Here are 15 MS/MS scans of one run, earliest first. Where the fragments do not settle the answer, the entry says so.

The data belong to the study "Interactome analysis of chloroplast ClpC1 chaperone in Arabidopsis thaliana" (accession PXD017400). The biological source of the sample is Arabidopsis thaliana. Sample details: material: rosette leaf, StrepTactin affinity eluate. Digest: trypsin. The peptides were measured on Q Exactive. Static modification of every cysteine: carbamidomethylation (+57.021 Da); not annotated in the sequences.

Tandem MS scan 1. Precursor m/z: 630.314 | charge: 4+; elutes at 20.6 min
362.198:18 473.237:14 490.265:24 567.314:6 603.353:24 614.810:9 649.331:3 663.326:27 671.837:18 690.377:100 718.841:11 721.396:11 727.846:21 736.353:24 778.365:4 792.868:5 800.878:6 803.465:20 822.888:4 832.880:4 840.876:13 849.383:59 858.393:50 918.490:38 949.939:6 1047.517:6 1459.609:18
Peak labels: {"y(3)": 362.198, "y(4)": 490.265, "y(5)": 603.353, "y(6)": 690.377, "y(7)": 803.465, "y(8)": 918.490, "y(9)": 1047.517, "b(11)++": 614.810, "b(12)++": 671.837, "b(13)++": 736.353, "b(14)++": 800.878, "b(15)++": 858.393, "y(4)-NH3": 473.237, "b(5)-NH3": 567.314, "b(12)-NH3++": 663.326, "b(13)-NH3++": 727.846, "b(15)-H2O++": 849.383, "b(17)-NH3++": 949.939}
Candidate: QKLDVNKETGDNEEDISIQSQK
How sure: strong
Stretches of unproven order: Q1-D11, S20-K22

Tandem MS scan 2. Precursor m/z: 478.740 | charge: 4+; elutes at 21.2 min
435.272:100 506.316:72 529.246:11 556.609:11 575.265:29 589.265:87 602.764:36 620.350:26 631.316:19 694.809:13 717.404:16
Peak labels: {"y(3)": 435.272, "y(4)": 506.316, "y(5)": 620.350, "y(6)": 717.404, "b(9)-H2O++": 589.265, "b(11)-H2O++": 694.809}
Candidate: EVEECKKEYPNAFIR
How sure: strong
Stretches of unproven order: E1-Y9, F13-R15

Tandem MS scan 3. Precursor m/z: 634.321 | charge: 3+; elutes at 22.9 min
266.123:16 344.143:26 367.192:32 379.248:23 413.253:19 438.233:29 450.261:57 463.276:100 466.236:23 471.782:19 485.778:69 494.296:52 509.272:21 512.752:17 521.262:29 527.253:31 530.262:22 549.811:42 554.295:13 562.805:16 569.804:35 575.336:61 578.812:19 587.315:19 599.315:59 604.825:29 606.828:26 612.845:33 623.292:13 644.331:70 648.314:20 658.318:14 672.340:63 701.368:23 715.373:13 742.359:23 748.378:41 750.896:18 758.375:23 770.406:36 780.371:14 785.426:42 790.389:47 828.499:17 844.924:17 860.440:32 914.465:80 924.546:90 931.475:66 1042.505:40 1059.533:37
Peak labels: nothing assigned
Candidate: unassigned

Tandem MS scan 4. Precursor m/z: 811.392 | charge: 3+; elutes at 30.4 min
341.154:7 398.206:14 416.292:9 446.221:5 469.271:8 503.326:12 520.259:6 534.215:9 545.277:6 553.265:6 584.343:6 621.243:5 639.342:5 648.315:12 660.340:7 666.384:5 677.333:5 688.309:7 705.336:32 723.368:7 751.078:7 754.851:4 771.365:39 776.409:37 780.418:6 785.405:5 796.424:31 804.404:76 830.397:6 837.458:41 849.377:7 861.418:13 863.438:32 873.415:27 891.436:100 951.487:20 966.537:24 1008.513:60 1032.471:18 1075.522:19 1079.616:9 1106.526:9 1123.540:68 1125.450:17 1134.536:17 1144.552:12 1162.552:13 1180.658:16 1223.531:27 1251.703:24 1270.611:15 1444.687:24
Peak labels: {"y(4)": 416.292, "y(5)": 503.326, "y(6)": 666.384, "y(7)": 780.418, "y(8)": 837.458, "y(9)": 951.487, "y(10)": 1008.513, "y(11)": 1123.540, "y(12)": 1270.611, "y(14)": 1444.687, "y(15)++": 771.365, "b(4)": 520.259, "b(5)": 648.315, "b(6)": 705.336, "b(7)": 804.404, "b(8)": 891.436, "b(8)++": 446.221, "b(10)": 1075.522, "b(11)": 1162.552, "y(11)-NH3": 1106.526, "y(11)-H2O++": 553.265, "b(6)-NH3": 688.309, "b(8)-H2O": 873.415, "b(11)-H2O": 1144.552, "b(22)-H2O++": 1134.536, "a(7)": 776.409, "a(8)": 863.438}
Candidate: TRDFQGVSPSSFDGNGNYSIGVK
How sure: very strong
Stretches of unproven order: T1-F4, I20-K23

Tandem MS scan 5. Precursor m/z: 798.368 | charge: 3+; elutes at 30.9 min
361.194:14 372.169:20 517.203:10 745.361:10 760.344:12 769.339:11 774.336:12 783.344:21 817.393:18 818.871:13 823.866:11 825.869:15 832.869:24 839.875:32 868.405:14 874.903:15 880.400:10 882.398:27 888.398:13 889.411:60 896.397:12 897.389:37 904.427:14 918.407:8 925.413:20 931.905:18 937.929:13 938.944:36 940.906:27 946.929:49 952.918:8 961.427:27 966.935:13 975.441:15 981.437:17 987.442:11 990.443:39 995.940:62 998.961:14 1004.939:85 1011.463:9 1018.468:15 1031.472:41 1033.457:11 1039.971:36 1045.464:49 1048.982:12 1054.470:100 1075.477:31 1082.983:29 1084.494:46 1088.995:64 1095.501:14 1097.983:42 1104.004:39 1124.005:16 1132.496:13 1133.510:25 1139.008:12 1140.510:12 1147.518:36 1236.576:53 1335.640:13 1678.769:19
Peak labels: nothing assigned
Candidate: no reliable match

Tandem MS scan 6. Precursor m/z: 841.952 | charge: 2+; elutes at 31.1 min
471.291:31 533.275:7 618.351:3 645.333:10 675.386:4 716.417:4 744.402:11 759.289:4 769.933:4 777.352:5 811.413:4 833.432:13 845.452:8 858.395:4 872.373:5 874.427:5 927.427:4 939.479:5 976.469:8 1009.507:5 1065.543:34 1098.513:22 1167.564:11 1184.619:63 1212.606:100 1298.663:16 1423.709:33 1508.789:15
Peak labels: {"y(4)": 471.291, "y(5)": 618.351, "y(6)": 675.386, "y(8)": 939.479, "y(11)": 1298.663, "b(5)": 645.333, "b(6)": 744.402, "b(7)": 845.452, "b(9)": 1065.543, "b(9)++": 533.275, "b(10)": 1212.606, "b(12)": 1423.709, "y(10)-NH3": 1184.619, "y(13)-H2O": 1508.789, "p-NH3++": 833.432}
Candidate: RVEPYVTYGFPNLK
How sure: very strong
Stretches of unproven order: R1-E3, P4-Y5, P11-N12, L13-K14

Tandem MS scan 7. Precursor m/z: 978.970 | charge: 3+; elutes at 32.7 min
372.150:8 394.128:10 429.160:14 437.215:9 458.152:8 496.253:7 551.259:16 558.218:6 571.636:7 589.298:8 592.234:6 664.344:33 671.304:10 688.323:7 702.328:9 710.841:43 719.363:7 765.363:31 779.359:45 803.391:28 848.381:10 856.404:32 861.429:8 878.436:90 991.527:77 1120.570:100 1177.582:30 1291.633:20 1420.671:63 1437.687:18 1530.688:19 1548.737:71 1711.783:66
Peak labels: nothing assigned
Candidate: unidentified

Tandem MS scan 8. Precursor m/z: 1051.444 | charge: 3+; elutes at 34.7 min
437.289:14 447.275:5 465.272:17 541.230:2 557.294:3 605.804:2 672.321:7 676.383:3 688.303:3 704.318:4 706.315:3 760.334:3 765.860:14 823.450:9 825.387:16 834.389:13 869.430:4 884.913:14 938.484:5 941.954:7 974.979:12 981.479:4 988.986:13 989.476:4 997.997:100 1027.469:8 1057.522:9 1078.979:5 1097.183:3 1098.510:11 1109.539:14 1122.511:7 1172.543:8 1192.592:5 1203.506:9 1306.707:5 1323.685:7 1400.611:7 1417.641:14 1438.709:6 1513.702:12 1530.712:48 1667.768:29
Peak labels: nothing assigned
Candidate: unidentified

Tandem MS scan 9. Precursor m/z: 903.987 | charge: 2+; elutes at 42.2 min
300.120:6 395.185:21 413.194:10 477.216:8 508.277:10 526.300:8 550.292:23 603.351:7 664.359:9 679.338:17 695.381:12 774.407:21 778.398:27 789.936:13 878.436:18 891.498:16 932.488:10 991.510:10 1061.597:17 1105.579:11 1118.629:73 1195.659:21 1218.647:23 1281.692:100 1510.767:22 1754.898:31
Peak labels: {"y(4)": 550.292, "y(5)": 679.338, "y(6)": 778.398, "y(7)": 891.498, "y(9)": 1061.597, "y(10)": 1118.629, "y(11)": 1281.692, "y(14)++": 789.936, "b(4)-H2O": 395.185, "b(5)-H2O": 508.277, "int. DPS": 300.120}
Candidate: IDPSIYGGLIVEFQQK
How sure: very strong
Stretches of unproven order: I1-D2, P3-I5, G8-L9, F13-K16

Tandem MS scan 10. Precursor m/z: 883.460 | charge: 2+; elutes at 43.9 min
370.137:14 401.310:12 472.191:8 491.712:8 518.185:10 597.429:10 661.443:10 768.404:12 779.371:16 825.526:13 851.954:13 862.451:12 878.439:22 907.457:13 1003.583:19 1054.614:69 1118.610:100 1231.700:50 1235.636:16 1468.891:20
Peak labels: nothing assigned
Candidate: unidentified

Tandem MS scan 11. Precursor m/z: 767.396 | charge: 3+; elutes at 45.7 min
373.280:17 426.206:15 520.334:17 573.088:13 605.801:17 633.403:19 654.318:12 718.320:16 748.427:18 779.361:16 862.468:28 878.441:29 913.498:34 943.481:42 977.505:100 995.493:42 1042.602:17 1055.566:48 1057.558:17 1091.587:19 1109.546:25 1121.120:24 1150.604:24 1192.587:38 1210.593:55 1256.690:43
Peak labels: nothing assigned
Candidate: not identified

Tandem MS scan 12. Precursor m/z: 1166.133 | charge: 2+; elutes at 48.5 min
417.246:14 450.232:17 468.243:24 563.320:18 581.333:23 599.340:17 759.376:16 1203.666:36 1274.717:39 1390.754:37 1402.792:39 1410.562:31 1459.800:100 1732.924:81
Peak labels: {"y(5)": 417.246, "y(13)": 1203.666, "y(14)": 1274.717, "y(15)": 1402.792, "y(16)": 1459.800, "y(18)": 1732.924, "b(6)": 599.340, "b(7)": 759.376, "b(5)-H2O": 468.243, "b(6)-H2O": 581.333}
Candidate: SPISTICLGQAASMASLLLAAGAK
How sure: strong
Stretches of unproven order: S1-I6, A12-L19, A20-K24

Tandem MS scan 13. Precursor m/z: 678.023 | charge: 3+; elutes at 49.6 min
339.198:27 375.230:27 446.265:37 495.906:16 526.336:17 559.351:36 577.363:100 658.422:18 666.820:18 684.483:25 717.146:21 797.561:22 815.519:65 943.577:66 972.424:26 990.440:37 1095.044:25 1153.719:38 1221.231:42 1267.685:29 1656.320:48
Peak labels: {"y(3)": 375.230, "y(4)": 446.265, "y(5)": 559.351, "y(6)": 658.422, "b(10)": 990.440}
Candidate: DLGGTSTTQEVVDAVIAKLD
How sure: strong
Stretches of unproven order: D1-E10, V11-A14, K18-D20

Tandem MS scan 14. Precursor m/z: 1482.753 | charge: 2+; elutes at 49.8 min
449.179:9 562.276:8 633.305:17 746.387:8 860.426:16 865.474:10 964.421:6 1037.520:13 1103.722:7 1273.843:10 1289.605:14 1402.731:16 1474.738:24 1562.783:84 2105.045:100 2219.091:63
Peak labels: {"y(7)": 865.474, "y(9)": 1037.520, "y(14)": 1562.783, "y(19)": 2105.045, "y(20)": 2219.091, "b(4)": 449.179, "b(6)": 633.305, "b(7)": 746.387, "b(8)": 860.426, "b(12)": 1289.605, "b(13)": 1402.731}
Candidate: (pyro)-QEAHLALNPFGQIPALEDGDLTLFESR
How sure: strong
Stretches of unproven order: Q1-H4, L5-A6, P9-Q12, P14-D18, G19-D20, L21-R27

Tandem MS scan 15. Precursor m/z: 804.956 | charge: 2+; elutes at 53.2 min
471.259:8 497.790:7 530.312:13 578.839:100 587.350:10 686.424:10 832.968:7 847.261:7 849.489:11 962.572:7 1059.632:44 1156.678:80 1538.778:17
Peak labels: {"y(5)": 587.350, "y(6)": 686.424, "y(7)": 849.489, "y(8)": 962.572, "y(9)": 1059.632, "y(9)++": 530.312, "y(10)": 1156.678, "y(10)++": 578.839, "int. PPLY": 471.259}
Candidate: (pyro)-QLDLPPLYVADLIR
How sure: strong
Stretches of unproven order: Q1-L4, A10-R14